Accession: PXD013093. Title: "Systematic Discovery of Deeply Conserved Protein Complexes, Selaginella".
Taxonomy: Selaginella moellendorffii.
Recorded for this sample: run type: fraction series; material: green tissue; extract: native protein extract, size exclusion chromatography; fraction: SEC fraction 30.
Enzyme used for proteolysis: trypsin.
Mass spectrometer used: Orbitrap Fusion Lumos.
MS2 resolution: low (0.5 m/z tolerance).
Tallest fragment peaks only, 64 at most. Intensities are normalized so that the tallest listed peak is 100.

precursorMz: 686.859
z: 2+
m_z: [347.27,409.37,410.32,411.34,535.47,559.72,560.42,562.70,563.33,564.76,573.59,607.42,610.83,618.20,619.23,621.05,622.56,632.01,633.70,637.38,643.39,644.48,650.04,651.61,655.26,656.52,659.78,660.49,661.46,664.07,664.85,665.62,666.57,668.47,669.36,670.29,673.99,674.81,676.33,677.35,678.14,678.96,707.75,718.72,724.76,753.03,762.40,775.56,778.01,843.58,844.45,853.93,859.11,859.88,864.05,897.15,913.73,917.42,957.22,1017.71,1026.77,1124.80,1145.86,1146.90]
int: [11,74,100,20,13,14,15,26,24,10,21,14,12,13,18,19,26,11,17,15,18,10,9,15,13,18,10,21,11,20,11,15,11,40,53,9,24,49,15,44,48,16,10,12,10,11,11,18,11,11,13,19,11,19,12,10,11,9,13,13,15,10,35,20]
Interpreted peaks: 347.27 [y3], 573.59 [y10 2+], 660.49 [y6], 661.46 [y6 13C], 678.14 [precursor-H2O 2+], 775.56 [y7], 913.73 [b8], 1017.71 [y9], 1026.77 [b9], 1145.86 [y10], 1146.90 [y10 13C]
Call: VQQEIDTVLGDR
Assignment confidence: 90%
Modified residues: none
Cleavages seen: 6 of 11
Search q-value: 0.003
Residues whose order the peaks leave open: V1-Q2, E4-I5, T7-V8, G10-R12